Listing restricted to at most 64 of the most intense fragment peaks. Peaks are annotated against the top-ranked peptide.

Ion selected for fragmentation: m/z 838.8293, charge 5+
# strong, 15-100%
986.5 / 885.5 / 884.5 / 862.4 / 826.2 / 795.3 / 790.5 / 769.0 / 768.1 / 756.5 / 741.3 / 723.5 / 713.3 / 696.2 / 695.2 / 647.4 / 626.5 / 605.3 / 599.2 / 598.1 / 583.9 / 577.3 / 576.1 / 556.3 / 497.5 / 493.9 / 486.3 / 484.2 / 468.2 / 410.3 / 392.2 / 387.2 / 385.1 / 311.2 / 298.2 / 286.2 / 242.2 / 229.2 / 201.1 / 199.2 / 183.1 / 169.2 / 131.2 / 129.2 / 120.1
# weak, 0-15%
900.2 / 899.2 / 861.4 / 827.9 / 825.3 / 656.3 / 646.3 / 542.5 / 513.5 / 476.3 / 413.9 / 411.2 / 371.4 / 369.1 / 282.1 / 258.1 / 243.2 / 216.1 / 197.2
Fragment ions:
201.1	y3²⁺
756.5	y7
884.5	y9
242.2	b2
583.9	b11²⁺
768.1	b15²⁺ or y15²⁺
120.1	imm(F)
885.5	y9 isotope
Matches:
1. IQLSSSAHQLTSPPSQSESLLAMFDPLSSHEGASAVVRPK (0.90)
Molecular formula: C181H293N51O61S
Monoisotopic mass: 4189.1114 Da
Matched intensity: 23%
Backbone bonds with an ion: 5 of 39
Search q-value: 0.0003
Measured neutral mass: 4189.110 Da
Order not shown by the fragments: I1-Q2, L3-T11, S12-E31, G32-A33, S34-V37, R38-K40

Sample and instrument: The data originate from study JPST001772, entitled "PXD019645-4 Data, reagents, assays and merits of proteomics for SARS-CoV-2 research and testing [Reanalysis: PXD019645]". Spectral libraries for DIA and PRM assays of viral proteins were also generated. Cleaved with trypsin. Acquisition instrument: Orbitrap Fusion Lumos. Fragment m/z values are accurate only to about 0.5.